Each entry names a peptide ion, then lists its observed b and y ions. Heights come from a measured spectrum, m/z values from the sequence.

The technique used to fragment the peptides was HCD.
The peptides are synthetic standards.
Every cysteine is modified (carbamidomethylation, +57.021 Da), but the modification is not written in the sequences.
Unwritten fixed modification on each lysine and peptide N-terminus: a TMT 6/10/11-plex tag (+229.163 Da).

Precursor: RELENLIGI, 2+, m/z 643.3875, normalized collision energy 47
132.102 : 12 [y1]
189.123 : 11 [y2]
379.224 : 61 [b4 2+]
386.271 : 11 [b1]
436.245 : 100 [b5 2+]
492.787 : 6 [b6 2+]
515.314 : 7 [b2]
577.840 : 1 [b8 2+]
628.398 : 6 [b3]
757.441 : 26 [b4]
871.484 : 63 [b5]
984.568 : 4 [b6]

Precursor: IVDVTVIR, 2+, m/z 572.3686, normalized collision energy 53
175.119 : 62 [y1]
288.203 : 10 [y2]
343.254 : 35 [b1]
387.271 : 4 [y3]
442.323 : 15 [b2]
488.319 : 3 [y4]
557.350 : 100 [b3]
587.388 : 18 [y5]
656.418 : 15 [b4]
702.414 : 1 [y6]
757.466 : 7 [b5]
801.483 : 1 [y7]

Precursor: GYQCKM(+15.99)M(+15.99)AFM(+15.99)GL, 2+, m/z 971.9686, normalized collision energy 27
287.192 : 9 [b1]
336.159 : 15 [y3]
450.255 : 18 [b2]
483.227 : 10 [y4]
578.314 : 13 [b3]
621.822 : 9 [b6 2+]
695.340 : 18 [b7 2+]
730.859 : 49 [b8 2+]
738.344 : 5 [b4]
804.393 : 84 [b9 2+]
877.911 : 100 [b10 2+]
906.421 : 30 [b11 2+]
1095.602 : 8 [b5]
1242.638 : 6 [b6]
1365.624 : 7 [y9]
1460.710 : 6 [b8]

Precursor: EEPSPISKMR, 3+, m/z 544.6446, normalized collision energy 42
175.119 : 86 [y1]
306.159 : 6 [y2]
332.212 : 5 [y3 2+]
359.213 : 62 [b1]
480.797 : 34 [y6 2+]
488.255 : 100 [b2]
524.313 : 9 [y7 2+]
572.839 : 90 [y8 2+]
585.308 : 9 [b3]
637.360 : 22 [y9 2+]
663.887 : 13 [b8 2+]
672.340 : 80 [b4]
750.449 : 19 [y4]
960.586 : 20 [y6]
1047.618 : 8 [y7]
1144.671 : 19 [y8]

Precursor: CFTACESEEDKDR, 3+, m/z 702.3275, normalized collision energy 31
175.119 : 75 [y1]
324.206 : 66 [y3 2+]
381.719 : 21 [y4 2+]
390.201 : 18 [b1]
446.240 : 26 [y5 2+]
537.269 : 10 [b2]
554.278 : 41 [y7 2+]
618.799 : 4 [y8 2+]
638.317 : 12 [b3]
647.404 : 7 [y3]
698.814 : 4 [y9 2+]
709.354 : 18 [b4]
734.333 : 6 [y10 2+]
762.431 : 5 [y4]
784.857 : 18 [y11 2+]
858.391 : 30 [y12 2+]
869.385 : 12 [b5]
908.418 : 6 [b11 2+]
965.932 : 100 [b12 2+]
998.427 : 21 [b6]
1085.459 : 5 [b7]
1214.502 : 9 [b8]
1343.545 : 7 [b9]
1458.571 : 18 [b10]